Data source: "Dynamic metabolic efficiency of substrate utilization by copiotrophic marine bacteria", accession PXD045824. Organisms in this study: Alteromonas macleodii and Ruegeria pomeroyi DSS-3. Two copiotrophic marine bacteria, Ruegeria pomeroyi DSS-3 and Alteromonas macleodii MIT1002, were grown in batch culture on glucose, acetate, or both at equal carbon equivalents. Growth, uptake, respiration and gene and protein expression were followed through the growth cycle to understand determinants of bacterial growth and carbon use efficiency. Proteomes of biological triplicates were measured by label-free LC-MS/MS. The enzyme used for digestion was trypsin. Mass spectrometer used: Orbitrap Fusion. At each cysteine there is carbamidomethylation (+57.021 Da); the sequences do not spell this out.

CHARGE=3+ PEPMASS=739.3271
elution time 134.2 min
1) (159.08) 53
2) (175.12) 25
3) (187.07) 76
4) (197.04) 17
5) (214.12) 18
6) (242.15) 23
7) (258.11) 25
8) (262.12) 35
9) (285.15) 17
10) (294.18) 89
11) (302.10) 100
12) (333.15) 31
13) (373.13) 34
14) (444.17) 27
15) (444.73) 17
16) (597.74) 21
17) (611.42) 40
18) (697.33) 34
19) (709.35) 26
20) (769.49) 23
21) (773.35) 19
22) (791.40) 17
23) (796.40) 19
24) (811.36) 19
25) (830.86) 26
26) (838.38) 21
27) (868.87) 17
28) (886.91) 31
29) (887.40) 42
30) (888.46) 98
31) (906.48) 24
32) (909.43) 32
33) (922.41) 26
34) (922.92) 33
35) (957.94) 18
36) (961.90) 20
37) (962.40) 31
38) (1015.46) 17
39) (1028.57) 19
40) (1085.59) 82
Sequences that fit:
1. ADDAAIDEALGNLAETAQDFK plus a calcium ion in place of two protons (+37.947 Da), site not determined | weak
Neutral mass: 2214.959 Da
Peak annotations: [(294.18, "y2+"), (709.35, "y6+"), (838.38, "y7+"), (909.43, "y8+"), (886.91, "y16++"), (922.41, "y17++"), (957.94, "y18++"), (1015.46, "y19++"), (187.07, "b2+"), (302.10, "b3+"), (373.13, "b4+"), (444.17, "b5+"), (159.08, "a2+"), (242.15, "int(ALG)"), (258.11, "int(DAA)"), (285.15, "int(LGN)"), (887.40, "y16++ M+1"), (922.92, "y17++ M+1")]